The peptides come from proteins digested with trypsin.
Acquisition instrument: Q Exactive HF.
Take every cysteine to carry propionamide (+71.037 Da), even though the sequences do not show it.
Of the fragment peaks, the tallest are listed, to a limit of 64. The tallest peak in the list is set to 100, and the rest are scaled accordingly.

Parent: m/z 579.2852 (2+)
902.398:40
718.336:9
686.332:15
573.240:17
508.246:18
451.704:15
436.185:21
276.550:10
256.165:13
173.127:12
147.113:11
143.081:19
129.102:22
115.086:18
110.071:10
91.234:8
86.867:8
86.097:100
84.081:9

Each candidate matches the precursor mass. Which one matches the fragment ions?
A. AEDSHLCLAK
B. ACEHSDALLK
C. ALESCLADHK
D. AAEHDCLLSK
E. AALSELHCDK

Option E. Matching b and y ions: 1 for A, 1 for B, 1 for C, 3 for D and 9 for E.

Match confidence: 0.99
What each peak is:
- y1, 147.113
- y3, 436.185
- y4, 573.240
- y5, 686.332
- y7, 902.398
- y7++, 451.704
- y8++, 508.246
- b2, 143.081
- b3, 256.165
- y1-H2O, 129.102
- a2, 115.086
- imm(K-NH3), 84.081
- imm(L/I), 86.097
- imm(H), 110.071